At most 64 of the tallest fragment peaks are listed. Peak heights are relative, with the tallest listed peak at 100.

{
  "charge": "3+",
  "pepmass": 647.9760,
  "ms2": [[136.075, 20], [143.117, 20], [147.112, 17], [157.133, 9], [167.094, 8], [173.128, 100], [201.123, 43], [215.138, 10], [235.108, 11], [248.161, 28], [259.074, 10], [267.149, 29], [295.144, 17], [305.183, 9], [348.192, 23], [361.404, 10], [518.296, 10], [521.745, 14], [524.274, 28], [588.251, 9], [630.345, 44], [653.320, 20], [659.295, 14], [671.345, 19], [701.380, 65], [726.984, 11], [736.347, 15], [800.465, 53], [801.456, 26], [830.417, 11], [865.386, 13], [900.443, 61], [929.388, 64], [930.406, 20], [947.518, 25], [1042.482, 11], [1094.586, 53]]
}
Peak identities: y1 +K = 147.112 | y2 +T = 248.161 | y4 +FE = 524.274 | y5 +E = 653.320 | y7 +EM[+15.9949] = 929.388 | y8 +L = 1042.482 | y8 2+ = 521.745 | b5 = 588.251 | b6 +A = 659.295 | b9 +LGA = 900.443
Suggested sequence: TQDKDALGALEM[+15.9949]EFETK
Probability correct: 0.99
Calculated mass: 1940.9037 Da; Explained intensity: 28%; Backbone bonds with an ion: 8 of 16; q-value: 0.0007; Protein: DNA-directed RNA polymerase subunit beta (rpoB, A5FIJ3); Organism: Flavobacterium johnsoniae; Observed mass: 1940.906 Da

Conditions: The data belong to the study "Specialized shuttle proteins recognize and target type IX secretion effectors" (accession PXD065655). In terms of species, the sample is from Flavobacterium johnsoniae. Cells cross-linked with DSSO, lysed in DDM, anti-GFP agarose pull-down, short SDS-PAGE stacking, in-gel trypsin digest; nanoLC C18 50 cm, Q Exactive Plus, data-dependent top-10 HCD, label-free quantification. Recorded for this sample: strain: CJ1827 (streptomycin-resistant derivative of ATCC 17061); material: cell lysate; medium: Casitone Yeast Extract (CYE); extract: anti-GFP co-immunoprecipitation after DSSO cross-linking. Protease for the digest: trypsin. Instrument of acquisition: Q Exactive Plus. Fragments with a clear isotope pattern were recalculated as singly charged ions.